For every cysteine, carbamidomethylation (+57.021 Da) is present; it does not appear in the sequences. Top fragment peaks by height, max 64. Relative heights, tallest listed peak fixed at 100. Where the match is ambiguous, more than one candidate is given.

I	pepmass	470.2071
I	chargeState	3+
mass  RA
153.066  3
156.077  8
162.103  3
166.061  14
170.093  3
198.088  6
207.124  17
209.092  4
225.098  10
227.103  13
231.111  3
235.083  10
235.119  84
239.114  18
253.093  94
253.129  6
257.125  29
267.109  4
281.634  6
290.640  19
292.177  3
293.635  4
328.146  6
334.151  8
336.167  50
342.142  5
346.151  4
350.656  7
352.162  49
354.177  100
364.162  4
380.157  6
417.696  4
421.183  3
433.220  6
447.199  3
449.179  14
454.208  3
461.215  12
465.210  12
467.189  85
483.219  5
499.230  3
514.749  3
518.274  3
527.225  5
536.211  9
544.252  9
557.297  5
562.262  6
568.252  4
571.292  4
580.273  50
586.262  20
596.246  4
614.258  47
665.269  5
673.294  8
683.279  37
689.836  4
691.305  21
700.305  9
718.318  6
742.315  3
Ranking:
1) DHVDFSQPEPHT - 0.90
Modifications: none
Theoretical neutral mass: 1407.6055 Da
Precursor error: -4.3 ppm
Share of listed intensity explained: 83%
Cleavages seen: 8 of 11
Protein match: Semaphorin-7A (Sema7a, Q9QUR8)
Protein's organism: Mus musculus
Measured neutral mass: 1407.599 Da
Peaks accounted for:
ion	m/z
y3	354.177
b2	253.093
b4	467.189
internal PH	235.119
y5	580.273
y3-H2O	336.167
b3	352.162
b5	614.258
b6-H2O	683.279
y2	257.125
y6-NH3	691.305
a5	586.262
y5++	290.640
y2-H2O	239.114
internal PH-CO	207.124
b4-H2O	449.179
internal PE	227.103
y4-H2O	465.210
internal PEPH	461.215
b2-H2O	235.083
a2	225.098
b3-H2O	334.151
y5-H2O++	281.634
y5-H2O	562.262
b6-H2O++	342.142
y4	483.219
b5-H2O	596.246
internal PE-H2O	209.092
internal EPH-H2O	346.151
internal EPH	364.162
internal HVDF	499.230

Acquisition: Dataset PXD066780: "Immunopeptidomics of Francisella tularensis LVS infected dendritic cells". The peptides were analyzed without enzymatic digestion. Recorded on Q Exactive.